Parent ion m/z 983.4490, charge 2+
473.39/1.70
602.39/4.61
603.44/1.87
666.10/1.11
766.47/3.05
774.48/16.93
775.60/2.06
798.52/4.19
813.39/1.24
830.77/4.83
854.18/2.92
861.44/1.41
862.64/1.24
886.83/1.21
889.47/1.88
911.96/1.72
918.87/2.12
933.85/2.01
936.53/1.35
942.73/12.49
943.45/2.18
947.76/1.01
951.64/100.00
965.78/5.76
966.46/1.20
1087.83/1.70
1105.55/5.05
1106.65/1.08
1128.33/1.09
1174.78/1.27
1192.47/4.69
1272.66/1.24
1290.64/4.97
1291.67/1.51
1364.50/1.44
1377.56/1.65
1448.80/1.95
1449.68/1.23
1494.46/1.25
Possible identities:
1. IQEM(+15.99)ASGQSEDGDEVAKR - 99%
Explained intensity: 24%; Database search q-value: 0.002; Protein: Stress-induced protein sti1, putative (Tb05.26K5.210, Q57ZX0); Neutral mass: 1964.883 Da
Peak annotations:
473.39: y4
602.39: y5
774.48: y7
889.47: y8
1105.55: y10
1290.64: y12
798.52: y15++
1192.47: b11
603.44: y5 iso1
775.60: y7 iso1
1106.65: y10 iso1
1291.67: y12 iso1

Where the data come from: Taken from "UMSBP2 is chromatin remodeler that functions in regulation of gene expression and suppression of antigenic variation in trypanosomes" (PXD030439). Sampled organism(s): Trypanosoma brucei. The study examines whether the Trypanosoma brucei zinc-finger protein UMSBP2 acts as a chromatin remodeler. Proteins binding UMSBP2 were captured from cell lysate on an affinity column carrying UMSBP2, eluted with high salt, separated by SDS-PAGE, and gel bands were identified by LC-MS/MS. Sample details: material: cell lysate; treatment: affinity pull-down with TbUMSBP2 bait; extract: high-salt eluate, SDS-PAGE gel band, tryptic digest. Digest: trypsin. MS2 spectra: CID, acquired on LTQ Orbitrap. The fragment scans are low resolution (about ±0.5 m/z).